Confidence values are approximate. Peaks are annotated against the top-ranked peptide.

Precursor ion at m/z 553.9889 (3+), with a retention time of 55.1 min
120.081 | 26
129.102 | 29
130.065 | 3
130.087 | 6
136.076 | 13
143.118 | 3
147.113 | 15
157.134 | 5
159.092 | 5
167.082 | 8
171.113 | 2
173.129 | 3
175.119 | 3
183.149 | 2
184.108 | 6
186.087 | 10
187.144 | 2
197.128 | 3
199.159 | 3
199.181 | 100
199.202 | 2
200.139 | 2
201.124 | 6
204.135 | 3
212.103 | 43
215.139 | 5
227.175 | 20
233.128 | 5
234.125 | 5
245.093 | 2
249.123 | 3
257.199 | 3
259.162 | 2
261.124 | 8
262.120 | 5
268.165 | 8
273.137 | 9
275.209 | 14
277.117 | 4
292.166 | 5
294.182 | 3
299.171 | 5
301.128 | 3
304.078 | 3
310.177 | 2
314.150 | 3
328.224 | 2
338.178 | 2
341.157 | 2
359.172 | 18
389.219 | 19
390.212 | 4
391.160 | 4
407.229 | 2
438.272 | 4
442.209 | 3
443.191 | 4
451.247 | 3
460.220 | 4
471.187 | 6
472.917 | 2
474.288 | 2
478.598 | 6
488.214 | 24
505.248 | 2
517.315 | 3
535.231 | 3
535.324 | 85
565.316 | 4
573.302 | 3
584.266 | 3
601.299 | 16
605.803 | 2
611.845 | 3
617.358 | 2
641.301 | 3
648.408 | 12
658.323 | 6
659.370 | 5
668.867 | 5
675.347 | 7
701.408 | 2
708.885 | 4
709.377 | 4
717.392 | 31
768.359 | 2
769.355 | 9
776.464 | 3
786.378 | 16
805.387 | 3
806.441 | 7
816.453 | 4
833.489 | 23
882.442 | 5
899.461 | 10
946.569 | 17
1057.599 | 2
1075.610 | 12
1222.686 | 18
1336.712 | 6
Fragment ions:
147.113: y1 +K
275.209: y2 +K
535.324: y4 +PY
268.165: y4++
648.408: y5 +I
776.464: y6 +Q
833.489: y7 +G
946.569: y8 +L
1075.610: y9 +E
611.845: y10++ +F
1336.712: y11 +N
668.867: y11++
717.392: y12++ +P
478.598: y12+++
227.175: b2 +LI
438.272: b4 +PN
1222.686: b11
129.102: y1-H2O
130.087: y1-NH3
257.199: y2-H2O
517.315: y4-H2O
816.453: y7-NH3
1057.599: y9-H2O
708.885: y12-NH3++
199.181: a2
143.118: internal LG-CO
171.113: internal LG
184.108: internal PN-CO
186.087: internal GQ
212.103: internal PN
233.128: internal PY-CO
234.125: internal NF-CO
249.123: internal FE-CO
261.124: internal PY
262.120: internal NF
277.117: internal FE
292.166: internal YK
299.171: internal LGQ
359.172: internal PNF
389.219: internal PYK
391.160: internal NFE
488.214: internal PNFE
601.299: internal PNFEL
658.323: internal PNFELG
120.081: F immonium
136.076: Y immonium
Match: LIPNFELGQIPYKK
How sure: confident, 99%
Competing matches: none close
Modifications: none
Calculated monoisotopic mass: 1658.9396 Da
Mass error: +3.2 ppm
Intensity explained: 76%
Backbone bonds with an ion: 12 of 13
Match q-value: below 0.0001
Measured neutral mass: 1658.945 Da

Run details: Derived from Maribacter sp. MAR_2009_72. Sample conditions: strain: MAR_2009_72 (DSM 29384); material: cells; medium: HaHa_100V with 0.3 g/L casamino acids; treatment: galactose; dose: 2 g/L; time: harvest at OD600 0.25. Proteolytic enzyme: trypsin. The instrument in this experiment was Q Exactive HF; ions were fragmented by HCD.